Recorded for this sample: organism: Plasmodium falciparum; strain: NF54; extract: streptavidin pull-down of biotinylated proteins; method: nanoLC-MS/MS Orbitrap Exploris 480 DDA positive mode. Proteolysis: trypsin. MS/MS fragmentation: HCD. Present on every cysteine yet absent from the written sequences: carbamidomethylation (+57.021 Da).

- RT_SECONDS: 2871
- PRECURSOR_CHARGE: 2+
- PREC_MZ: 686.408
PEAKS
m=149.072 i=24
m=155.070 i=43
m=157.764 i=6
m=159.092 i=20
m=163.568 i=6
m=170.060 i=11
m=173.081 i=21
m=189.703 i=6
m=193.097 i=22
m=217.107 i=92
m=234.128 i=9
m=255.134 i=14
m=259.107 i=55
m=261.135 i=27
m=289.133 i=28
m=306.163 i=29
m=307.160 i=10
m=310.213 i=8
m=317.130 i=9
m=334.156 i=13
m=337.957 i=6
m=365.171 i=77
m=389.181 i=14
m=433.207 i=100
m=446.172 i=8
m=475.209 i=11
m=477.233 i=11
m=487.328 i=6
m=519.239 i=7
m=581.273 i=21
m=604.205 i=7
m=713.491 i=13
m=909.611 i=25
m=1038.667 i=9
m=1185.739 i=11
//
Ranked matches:
  WFEPVLLNLLK, firm
Mods: none | Intensity explained: 16% | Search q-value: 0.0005
Peaks accounted for:
306.16,a2
909.61,y8
159.09,immonium W
334.16,b2
713.49,y6
1185.74,y10
1038.67,y9
487.33,y4